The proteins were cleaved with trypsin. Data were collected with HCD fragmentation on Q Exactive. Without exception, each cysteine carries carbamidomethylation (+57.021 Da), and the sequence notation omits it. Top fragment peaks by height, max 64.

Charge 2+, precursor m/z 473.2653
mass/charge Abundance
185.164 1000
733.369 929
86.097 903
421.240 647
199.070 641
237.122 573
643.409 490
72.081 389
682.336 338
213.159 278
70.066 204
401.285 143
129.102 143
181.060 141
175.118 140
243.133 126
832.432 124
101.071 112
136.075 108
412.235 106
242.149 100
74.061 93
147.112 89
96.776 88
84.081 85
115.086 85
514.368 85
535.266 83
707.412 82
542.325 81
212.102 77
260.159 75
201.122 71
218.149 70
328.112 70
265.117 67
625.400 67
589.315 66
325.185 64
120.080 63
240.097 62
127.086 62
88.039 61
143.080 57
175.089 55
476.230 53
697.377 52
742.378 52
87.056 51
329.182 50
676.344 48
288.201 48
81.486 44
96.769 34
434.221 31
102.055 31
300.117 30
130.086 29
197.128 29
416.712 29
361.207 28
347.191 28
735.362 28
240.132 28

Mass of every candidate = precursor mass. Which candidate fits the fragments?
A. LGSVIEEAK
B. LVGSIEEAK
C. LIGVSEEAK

The answer is B, LVGSIEEAK. The matched b and y ions number 6 for A, 9 for B and 5 for C.

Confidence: 99%
Annotated peaks: 72.081 is V immonium | 84.081 is K-NH3 immonium | 86.097 is L/I immonium | 102.055 is E immonium | 129.102 is y1-H2O | 130.086 is y1-NH3 | 147.112 is y1 | 185.164 is a2 | 201.122 is y2-NH3 | 213.159 is b2 | 218.149 is y2 | 243.133 is int. IE | 329.182 is y3-H2O | 347.191 is y3 | 476.230 is y4 | 589.315 is y5 | 676.344 is y6 | 733.369 is y7 | 832.432 is y8